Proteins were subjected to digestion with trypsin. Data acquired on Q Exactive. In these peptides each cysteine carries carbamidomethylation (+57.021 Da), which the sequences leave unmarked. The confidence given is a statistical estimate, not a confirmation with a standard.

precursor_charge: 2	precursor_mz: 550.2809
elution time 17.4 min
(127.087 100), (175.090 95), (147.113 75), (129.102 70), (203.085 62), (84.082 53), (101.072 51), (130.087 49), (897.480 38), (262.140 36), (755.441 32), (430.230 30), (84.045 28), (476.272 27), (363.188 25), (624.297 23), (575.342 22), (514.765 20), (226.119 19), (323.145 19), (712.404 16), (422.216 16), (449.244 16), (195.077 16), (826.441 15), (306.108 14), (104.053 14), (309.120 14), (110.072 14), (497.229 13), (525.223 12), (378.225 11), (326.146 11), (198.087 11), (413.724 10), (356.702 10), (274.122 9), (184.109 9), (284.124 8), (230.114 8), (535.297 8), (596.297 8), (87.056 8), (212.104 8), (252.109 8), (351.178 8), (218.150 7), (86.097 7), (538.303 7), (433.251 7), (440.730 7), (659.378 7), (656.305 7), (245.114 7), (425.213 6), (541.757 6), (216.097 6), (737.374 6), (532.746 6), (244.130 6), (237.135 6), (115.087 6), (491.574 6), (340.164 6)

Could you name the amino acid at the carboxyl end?
That is lysine (K).

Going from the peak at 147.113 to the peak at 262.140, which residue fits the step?
That is a gap of 115.027, so it matches aspartate (D) (residue mass 115.027).

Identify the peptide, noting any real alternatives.
AMANHVLTDK [99%]

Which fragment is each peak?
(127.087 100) unknown, (175.090 95) a(2), (147.113 75) y(1), (129.102 70) y(1)-H2O, (203.085 62) b(2), (84.082 53) K-NH3 immonium, (101.072 51) unknown, (130.087 49) y(1)-NH3, (897.480 38) y(8), (262.140 36) y(2), (755.441 32) unknown, (430.230 30) unknown, (84.045 28) unknown, (476.272 27) y(4), (363.188 25) y(3), (624.297 23) b(6), (575.342 22) y(5), (514.765 20) y(9)^2, (226.119 19) unknown, (323.145 19) internal ANH, (712.404 16) y(6), (422.216 16) internal ANHV, (449.244 16) y(8)^2, (195.077 16) unknown, (826.441 15) y(7), (306.108 14) unknown, (104.053 14) M immonium, (309.120 14) unknown, (110.072 14) H immonium, (497.229 13) a(5), (525.223 12) b(5), (378.225 11) unknown, (326.146 11) unknown, (198.087 11) unknown, (413.724 10) y(7)^2, (356.702 10) y(6)^2, (274.122 9) b(3), (184.109 9) unknown, (284.124 8) unknown, (230.114 8) unknown, (535.297 8) unknown, (596.297 8) a(6), (87.056 8) N immonium, (212.104 8) unknown, (252.109 8) internal NH, (351.178 8) internal NHV, (218.150 7) unknown, (86.097 7) L/I immonium, (538.303 7) unknown, (433.251 7) unknown, (440.730 7) y(8)-NH3^2, (659.378 7) unknown, (656.305 7) unknown, (245.114 7) y(2)-NH3, (425.213 6) unknown, (541.757 6) unknown, (216.097 6) unknown, (737.374 6) b(7), (532.746 6) unknown, (244.130 6) y(2)-H2O, (237.135 6) internal HV, (115.087 6) unknown, (491.574 6) unknown, (340.164 6) unknown

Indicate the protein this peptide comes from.
Probable transaldolase (tal, A1B4Z2), residues 191 to 200.